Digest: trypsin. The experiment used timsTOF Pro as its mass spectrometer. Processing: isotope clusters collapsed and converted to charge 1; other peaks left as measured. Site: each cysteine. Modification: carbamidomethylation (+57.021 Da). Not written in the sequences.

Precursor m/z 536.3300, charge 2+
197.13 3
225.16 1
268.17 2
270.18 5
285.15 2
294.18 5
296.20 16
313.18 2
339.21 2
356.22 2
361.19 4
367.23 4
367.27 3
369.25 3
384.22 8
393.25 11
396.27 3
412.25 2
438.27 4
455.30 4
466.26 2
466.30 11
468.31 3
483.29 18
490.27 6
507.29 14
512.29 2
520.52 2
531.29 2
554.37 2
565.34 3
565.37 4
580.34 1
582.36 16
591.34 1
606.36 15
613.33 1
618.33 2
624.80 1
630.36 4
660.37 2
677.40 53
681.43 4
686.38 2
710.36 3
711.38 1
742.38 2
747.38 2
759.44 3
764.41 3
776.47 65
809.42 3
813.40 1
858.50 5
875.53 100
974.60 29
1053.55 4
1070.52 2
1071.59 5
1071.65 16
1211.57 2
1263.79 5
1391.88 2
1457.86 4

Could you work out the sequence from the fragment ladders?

The precursor appears at m/z 536.3300 with charge 2+; its neutral mass is 1070.645 Da.

From the C-terminus, the y series, with water plus one proton (19.018) as its origin:
y2 294.18: +275.16 = a gap that could be F + K
y3 393.25: +99.07 = V
y4 507.29: +114.04 = N
y5 606.36: +99.07 = V
y6 677.40: +71.04 = A
y7 776.47: +99.07 = V
y8 875.53: +99.06 = V
y9 974.60: +99.07 = V
Remainder from the last y ion to MH+: 97.05 = P

The b-ion series, read from the N-terminus, with a start of 1.007 (one proton):
b2 197.13: +196.12 = a gap that could be P + V
b3 296.20: +99.07 = V
b5 466.30: +170.10 = a gap that could be A + V, or G + L/I
b6 565.37: +99.07 = V

From these steps alone: PVVVAVNV(275.16 Da).

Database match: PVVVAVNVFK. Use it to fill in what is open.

The gap of 275.16 is FK, calculated 275.163.
The peptide's calculated mass is 1070.649 Da.

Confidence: high, 99%
Peak assignments:
875.53  y8
776.47  y7
677.40  y6
974.60  y9
296.20  b3
1071.65  precursor
606.36  y5
507.29  y4
393.25  y3
466.30  b5
384.22  int VAVN
490.27  y4-NH3
294.18  y2
270.18  int VVA
858.50  y8-NH3
565.37  b6
438.27  y8++
361.19  int NVF
759.44  y7-NH3
369.25  int VVVA
197.13  b2
313.18  int VNV
660.37  y6-NH3
339.21  y6++